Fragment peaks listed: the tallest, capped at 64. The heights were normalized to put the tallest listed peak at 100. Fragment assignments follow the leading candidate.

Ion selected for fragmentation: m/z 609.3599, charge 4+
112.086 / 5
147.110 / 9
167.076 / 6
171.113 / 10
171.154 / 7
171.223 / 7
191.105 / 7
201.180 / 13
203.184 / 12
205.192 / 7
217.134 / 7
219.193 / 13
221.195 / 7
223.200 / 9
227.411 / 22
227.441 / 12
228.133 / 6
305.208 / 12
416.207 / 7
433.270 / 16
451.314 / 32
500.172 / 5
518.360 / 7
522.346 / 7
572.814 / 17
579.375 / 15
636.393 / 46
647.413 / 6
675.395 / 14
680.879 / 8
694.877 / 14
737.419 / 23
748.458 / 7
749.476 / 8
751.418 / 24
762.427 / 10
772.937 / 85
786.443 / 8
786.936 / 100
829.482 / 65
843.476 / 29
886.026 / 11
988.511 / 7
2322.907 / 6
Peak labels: 451.31 y1 +K[+304.2054], 522.35 y2 +A, 579.38 y3 +G, 636.39 y4 +G, 749.48 y5 +L, 675.40 b3 +[+304.2054]-ALE[+57.0215], 762.43 b4 +S, 988.51 b6 +PE, 572.81 b7²⁺ +R, 694.88 b9²⁺ +PF, 751.42 b10²⁺ +L, 786.94 b11²⁺ +A, 843.48 b12²⁺ +I, 171.11 internal LG, 228.13 internal LGG, 112.09 imm. R-NH3
Best candidate: [+304.2054]-ALE[+57.0215]SPERPFLAILGGAK[+304.2054]
Estimated probability: 0.25

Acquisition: Organism: Capra hircus. Sample details: strain: Anhui white goat; material: ovary; itraq mix: prepubertal and pubertal ovaries. Digested with trypsin. What were the spectra measured on? Q Exactive HF.